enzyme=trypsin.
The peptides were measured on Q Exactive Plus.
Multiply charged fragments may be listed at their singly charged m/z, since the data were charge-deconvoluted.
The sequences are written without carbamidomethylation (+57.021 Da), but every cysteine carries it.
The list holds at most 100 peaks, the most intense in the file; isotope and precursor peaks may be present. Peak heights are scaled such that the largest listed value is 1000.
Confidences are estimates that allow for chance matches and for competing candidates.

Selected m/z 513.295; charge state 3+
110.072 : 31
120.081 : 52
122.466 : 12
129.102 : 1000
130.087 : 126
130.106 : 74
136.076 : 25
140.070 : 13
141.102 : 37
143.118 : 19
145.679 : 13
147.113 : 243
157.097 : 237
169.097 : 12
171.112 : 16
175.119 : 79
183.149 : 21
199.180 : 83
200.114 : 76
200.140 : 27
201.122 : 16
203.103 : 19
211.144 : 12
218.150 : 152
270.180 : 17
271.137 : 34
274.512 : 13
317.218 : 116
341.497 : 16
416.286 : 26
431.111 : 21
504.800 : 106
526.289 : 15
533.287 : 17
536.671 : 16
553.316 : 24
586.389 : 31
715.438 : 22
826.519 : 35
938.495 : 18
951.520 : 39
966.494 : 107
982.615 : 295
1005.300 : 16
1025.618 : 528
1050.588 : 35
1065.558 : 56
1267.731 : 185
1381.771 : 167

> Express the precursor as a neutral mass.
In daltons, 1536.863, from (m/z − 1.00728) × 3.

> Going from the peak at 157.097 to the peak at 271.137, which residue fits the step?
Here the gap is 114.040, a match for asparagine (N) with its residue mass of 114.043.

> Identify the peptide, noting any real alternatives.
GVNPDRALEGIVVAK
Match confidence: 0.99

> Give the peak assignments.
147.113 (y1); 218.150 (y2); 317.218 (y3); 416.286 (y4); 586.389 (y6); 715.438 (y7); 1267.731 (y12); 1381.771 (y13); 157.097 (b2); 271.137 (b3); 130.087 (y1-NH3); 200.140 (y2-H2O); 201.122 (y2-NH3); 129.102 (a2); 143.118 (GI-CO internal); 171.112 (GI internal); 270.180 (GIV internal); 130.106 (a2 iso1)

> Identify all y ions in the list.
y1, y2, y3, y4, y6, y7, y12 and y13.

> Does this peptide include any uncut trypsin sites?
missed=1; after R6.